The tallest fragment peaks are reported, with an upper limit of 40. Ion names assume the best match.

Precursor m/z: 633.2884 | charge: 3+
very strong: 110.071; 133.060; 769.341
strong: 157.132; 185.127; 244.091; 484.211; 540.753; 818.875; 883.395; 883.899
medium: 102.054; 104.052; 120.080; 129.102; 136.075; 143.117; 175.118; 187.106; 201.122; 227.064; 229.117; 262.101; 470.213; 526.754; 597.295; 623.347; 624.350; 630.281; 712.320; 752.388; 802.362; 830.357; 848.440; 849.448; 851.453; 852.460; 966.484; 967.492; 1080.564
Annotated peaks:
- 133.060: y1
- 262.101: y2
- 630.281: b5
- 830.357: b7
- 484.211: b8^2
- 540.753: b9^2
- 597.295: b10^2
- 712.320: b12^2
- 769.341: b13^2
- 818.875: b14^2
- 883.395: b15^2
- 244.091: y2-H2O
- 802.362: a7
- 201.122: ID-CO internal
- 229.117: ID internal
- 102.054: immonium E
- 110.071: immonium H
- 883.899: b15^2 isotope
Peptide candidates: {"RKDDDEAHLIDDNVEN": 0.99}
Formula: C76H120N24O33; Theoretical neutral mass: 1896.8450 Da; Precursor error: -0.8 ppm; Cleavages seen: 9 of 15; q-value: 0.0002; Order not shown by the fragments: R1-D5, E6-A7

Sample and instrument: The sample analysed here came from Brugia malayi. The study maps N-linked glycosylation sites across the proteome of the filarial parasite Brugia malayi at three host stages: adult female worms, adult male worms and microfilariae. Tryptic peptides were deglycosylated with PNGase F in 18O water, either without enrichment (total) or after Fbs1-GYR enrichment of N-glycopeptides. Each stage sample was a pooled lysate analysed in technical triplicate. Conditions of this sample: material: whole worms; time: adult male; treatment: PNGase F deglycosylation in 18O water; extract: total tryptic peptides (no enrichment). The proteins had been digested by trypsin. MS used: Q Exactive.